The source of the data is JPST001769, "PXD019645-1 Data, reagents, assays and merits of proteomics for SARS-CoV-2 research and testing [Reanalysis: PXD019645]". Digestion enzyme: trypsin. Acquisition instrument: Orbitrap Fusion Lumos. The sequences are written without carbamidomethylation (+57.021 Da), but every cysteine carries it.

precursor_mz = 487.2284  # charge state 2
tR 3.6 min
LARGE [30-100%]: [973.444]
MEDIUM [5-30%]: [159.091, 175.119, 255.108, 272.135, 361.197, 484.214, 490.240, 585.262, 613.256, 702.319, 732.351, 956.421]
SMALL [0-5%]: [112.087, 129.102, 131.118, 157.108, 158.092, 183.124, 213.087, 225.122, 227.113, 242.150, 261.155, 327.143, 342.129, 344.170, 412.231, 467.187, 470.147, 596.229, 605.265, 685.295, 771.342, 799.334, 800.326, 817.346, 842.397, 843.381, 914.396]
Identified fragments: y1 +R (175.119), y2 +W (361.197), y3 +E (490.240), y4 +D (605.265), y5 +P (702.319), y6 +D (817.346), b2 +RD (272.135), b4 +PD (484.214), b5 +E (613.256), b6 +W (799.334), y1-H2O (157.108), y1-NH3 (158.092), y2-NH3 (344.170), y5-NH3 (685.295), y6-NH3 (800.326), b2-NH3 (255.108), b4-NH3 (467.187), b5-NH3 (596.229), a5 (585.262), a6 (771.342), prec (973.444), internal DP (213.087), internal PDE (342.129), Imm-R-NH3 (112.087), Imm-W (159.091)
Peptide candidates: {"RDPDEWR": "99%"}
PTMs: none | Share of listed intensity explained: 87% | Order not shown by the fragments: none